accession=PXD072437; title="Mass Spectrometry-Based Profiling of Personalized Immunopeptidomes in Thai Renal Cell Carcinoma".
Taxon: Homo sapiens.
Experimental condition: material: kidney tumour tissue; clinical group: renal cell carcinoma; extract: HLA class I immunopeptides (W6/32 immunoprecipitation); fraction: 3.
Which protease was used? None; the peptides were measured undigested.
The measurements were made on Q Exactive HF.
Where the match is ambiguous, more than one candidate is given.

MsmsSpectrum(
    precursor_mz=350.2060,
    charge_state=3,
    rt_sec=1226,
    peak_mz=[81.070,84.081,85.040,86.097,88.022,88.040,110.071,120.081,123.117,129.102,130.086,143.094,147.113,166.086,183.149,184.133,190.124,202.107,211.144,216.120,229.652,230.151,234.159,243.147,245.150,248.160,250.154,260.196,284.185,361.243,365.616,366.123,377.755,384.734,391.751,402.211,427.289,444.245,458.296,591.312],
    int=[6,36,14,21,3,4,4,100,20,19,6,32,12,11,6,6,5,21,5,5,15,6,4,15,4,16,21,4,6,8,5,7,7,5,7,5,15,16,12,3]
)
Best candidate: KSIDFPLTK
ID confidence: 0.99
Modifications: none
Monoisotopic mass: 1047.5964 Da
Precursor error: -0.3 ppm
Bond coverage: 5 of 8
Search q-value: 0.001
Source protein: CAAX prenyl protease 1 homolog (ZMPSTE24, O75844)
Organism: Homo sapiens
Observed mass: 1047.596 Da
Stretches of unproven order: K1-D4
Annotation:
imm K-NH3	84.08
imm L/I	86.10
imm D	88.04
imm F	120.08
y1-H2O	129.10
y1-NH3	130.09
y1	147.11
int(PL-CO)	183.15
int(PL)	211.14
y4++	229.65
y2-H2O	230.15
y2	248.16
y3	361.24
b4	444.25
y4	458.30
b5	591.31